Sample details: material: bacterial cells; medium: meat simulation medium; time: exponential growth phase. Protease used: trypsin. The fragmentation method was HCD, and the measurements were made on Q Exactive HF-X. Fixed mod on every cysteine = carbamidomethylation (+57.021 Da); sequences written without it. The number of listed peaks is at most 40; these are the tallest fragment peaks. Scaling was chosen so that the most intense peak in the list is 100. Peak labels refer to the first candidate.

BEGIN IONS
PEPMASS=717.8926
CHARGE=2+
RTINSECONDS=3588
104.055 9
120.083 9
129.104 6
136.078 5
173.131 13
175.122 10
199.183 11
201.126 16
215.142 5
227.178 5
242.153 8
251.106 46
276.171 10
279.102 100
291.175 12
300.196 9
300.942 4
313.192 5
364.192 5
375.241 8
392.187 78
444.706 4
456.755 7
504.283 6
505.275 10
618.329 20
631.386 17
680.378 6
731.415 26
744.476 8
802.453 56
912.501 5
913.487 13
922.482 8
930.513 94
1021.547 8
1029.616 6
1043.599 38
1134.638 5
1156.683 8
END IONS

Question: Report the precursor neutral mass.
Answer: Mass (neutral) 1433.771 Da, computed as (m/z − 1.00728) × 2.

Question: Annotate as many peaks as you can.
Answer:
175.122	y1 +R
276.171	y2 +T
375.241	y3 +V
504.283	y4 +E
618.329	y5 +N
731.415	y6 +L
802.453	y7 +A
930.513	y8 +Q
1043.599	y9 +I
1156.683	y10 +L
279.102	b2 +DY
392.187	b3 +L
505.275	b4 +I
912.501	y8-H2O
456.755	y8-H2O 2+
913.487	b8-H2O
251.106	a2
364.192	a3
199.183	LI-CO internal
227.178	LI internal
242.153	IQ internal
313.192	IQA internal
136.078	imm Y

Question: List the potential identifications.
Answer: DYLIQALNEVTR
Conf.: 99%
Probable second peptide in the scan: TVVLVDDVLFTGR, 2+, precursor 717.42. Ions: b2 201.126, b3 300.196, y8 922.482, y9 1021.547, y10 1134.638